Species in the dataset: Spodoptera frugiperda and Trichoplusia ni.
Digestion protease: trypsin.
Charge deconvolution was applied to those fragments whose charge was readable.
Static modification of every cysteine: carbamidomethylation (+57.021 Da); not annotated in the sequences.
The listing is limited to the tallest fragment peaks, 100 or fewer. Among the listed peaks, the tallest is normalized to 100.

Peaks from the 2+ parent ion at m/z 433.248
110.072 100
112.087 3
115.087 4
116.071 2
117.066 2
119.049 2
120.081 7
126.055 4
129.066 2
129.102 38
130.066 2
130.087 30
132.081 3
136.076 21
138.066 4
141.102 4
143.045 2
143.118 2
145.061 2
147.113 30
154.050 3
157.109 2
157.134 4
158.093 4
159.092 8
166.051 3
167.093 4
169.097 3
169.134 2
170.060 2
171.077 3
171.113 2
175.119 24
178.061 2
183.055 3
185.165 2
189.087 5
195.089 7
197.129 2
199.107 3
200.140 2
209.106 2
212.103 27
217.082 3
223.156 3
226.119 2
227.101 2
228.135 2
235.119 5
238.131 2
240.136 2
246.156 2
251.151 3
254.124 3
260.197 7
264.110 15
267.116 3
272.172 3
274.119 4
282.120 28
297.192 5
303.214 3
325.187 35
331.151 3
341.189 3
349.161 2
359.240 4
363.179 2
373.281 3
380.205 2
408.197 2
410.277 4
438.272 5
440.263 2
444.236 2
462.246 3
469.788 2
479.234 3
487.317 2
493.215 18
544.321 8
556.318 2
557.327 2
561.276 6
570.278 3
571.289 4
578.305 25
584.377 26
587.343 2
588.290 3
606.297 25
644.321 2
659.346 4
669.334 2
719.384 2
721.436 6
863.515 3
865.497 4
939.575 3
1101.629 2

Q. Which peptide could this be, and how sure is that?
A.
#1 SGHPNIIK, probability 98%

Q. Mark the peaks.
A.
H immonium: 110.07
a2: 117.07
y1-H2O: 129.10
y1-NH3: 130.09
b2: 145.06
y1: 147.11
int GH-CO: 167.09
int GH: 195.09
int NI-CO: 200.14
int PN: 212.10
int NI: 228.14
int HP: 235.12
a3: 254.12
y2: 260.20
b3-H2O: 264.11
b3: 282.12
int PNI: 325.19
int HPN: 349.16
y3: 373.28
int PNII: 438.27
int HPNI: 462.25
b5: 493.22
a6: 578.31
y5: 584.38
b6-H2O: 588.29
b6: 606.30
b7: 719.38
y6: 721.44

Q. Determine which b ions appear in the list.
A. b2, b3, b5, b6 and b7.

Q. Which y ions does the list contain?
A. y1, y2, y3, y5 and y6.

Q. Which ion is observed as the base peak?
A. The ion H immonium accounts for m/z 110.072: the immonium ion of histidine.

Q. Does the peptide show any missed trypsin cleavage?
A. Zero.